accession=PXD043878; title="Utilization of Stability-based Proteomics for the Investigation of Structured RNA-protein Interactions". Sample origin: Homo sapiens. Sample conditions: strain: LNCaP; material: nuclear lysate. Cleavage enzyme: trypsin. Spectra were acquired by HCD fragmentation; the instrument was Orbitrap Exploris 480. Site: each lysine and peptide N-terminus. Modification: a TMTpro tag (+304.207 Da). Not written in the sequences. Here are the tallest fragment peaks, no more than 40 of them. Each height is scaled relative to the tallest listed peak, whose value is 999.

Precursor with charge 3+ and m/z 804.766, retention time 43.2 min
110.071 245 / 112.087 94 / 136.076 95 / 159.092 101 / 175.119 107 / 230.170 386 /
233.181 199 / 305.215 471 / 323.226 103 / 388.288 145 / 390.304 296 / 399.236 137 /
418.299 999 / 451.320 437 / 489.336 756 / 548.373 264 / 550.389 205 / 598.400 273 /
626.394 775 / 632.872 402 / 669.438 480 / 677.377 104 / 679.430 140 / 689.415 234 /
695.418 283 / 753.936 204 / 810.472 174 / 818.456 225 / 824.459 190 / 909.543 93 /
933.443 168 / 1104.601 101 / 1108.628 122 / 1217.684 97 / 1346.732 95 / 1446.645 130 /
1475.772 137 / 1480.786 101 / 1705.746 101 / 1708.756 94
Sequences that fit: {"LAHC[Trioxidation]EELRAQVMEVK": "90%"}
Chemical formula: C90[13C]14H176N24[15N]4O32S2
Matched intensity: 64%
Protein match: Eukaryotic translation initiation factor 5B (EIF5B, O60841)
Order taken from the database: A9-Q10
Peak annotations:
110.071 245 [immonium H] / 112.087 94 [immonium R-NH3] / 136.076 95 [unknown] / 159.092 101 [unknown] / 175.119 107 [unknown] / 230.170 386 [unknown] /
233.181 199 [unknown] / 305.215 471 [tag ion] / 323.226 103 [unknown] / 388.288 145 [unknown] / 390.304 296 [a1+] / 399.236 137 [internal-ELR] /
418.299 999 [b1+] / 451.320 437 [y1+] / 489.336 756 [b2+] / 548.373 264 [unknown] / 550.389 205 [y2+] / 598.400 273 [a3+] /
626.394 775 [b3+] / 632.872 402 [y8++] / 669.438 480 [unknown] / 677.377 104 [unknown] / 679.430 140 [y3+] / 689.415 234 [y9++] /
695.418 283 [unknown] / 753.936 204 [y10++] / 810.472 174 [y4+] / 818.456 225 [y11++] / 824.459 190 [unknown] / 909.543 93 [y5+] /
933.443 168 [unknown] / 1104.601 101 [unknown] / 1108.628 122 [y7+] / 1217.684 97 [unknown] / 1346.732 95 [unknown] / 1446.645 130 [unknown] /
1475.772 137 [unknown] / 1480.786 101 [unknown] / 1705.746 101 [unknown] / 1708.756 94 [unknown]